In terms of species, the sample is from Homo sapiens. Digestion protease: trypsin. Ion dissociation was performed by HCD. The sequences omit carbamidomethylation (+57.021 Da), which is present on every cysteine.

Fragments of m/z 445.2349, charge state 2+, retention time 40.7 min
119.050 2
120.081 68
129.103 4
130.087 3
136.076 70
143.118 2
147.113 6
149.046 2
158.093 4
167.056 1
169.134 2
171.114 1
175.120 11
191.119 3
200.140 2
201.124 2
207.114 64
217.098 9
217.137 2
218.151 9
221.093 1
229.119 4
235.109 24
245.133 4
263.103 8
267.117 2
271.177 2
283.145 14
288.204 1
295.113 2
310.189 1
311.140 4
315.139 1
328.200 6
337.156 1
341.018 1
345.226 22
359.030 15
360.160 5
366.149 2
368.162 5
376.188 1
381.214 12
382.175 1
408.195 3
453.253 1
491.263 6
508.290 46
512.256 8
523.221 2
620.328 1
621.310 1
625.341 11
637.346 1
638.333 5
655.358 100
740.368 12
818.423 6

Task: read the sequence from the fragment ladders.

Since the precursor at m/z 445.2349 has charge 2+, its neutral mass is 888.455 Da.

y ions: C-terminus first, starting mass water plus a proton (19.018):
y1 175.120: +156.102 = R
y2 288.204: +113.084 = L/I
y3 345.226: +57.022 = G
y4 508.290: +163.064 = Y
y5 655.358: +147.068 = F
y6 818.423: +163.065 = Y
End of the y ladder to MH+: 71.04 = A

Starting from a proton (1.007), the b series reads from the N-terminus:
b2 235.109: +234.102 = a gap, perhaps A + Y, or F + S, or H + P
b3 382.175: +147.066 = F

Peptide: AYFYGLR | calculated mass: 888.449 Da. The steps do not tell L from I, so the letters chosen there are not shown by the ladders.

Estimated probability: 99%
Annotation:
m/z 655.358: y5
m/z 136.076: Imm-Y
m/z 120.081: Imm-F
m/z 207.114: a2
m/z 508.290: y4
m/z 235.109: b2
m/z 345.226: y3
m/z 283.145: int YF-CO
m/z 175.120: y1
m/z 217.098: b2-H2O
m/z 491.263: y4-NH3
m/z 328.200: y3-NH3
m/z 818.423: y6
m/z 638.333: y5-NH3
m/z 368.162: int FYG
m/z 158.093: y1-NH3
m/z 311.140: int YF
m/z 271.177: y2-NH3
m/z 143.118: int GL-CO
m/z 171.114: int GL
m/z 382.175: b3
m/z 221.093: int YG
m/z 288.204: y2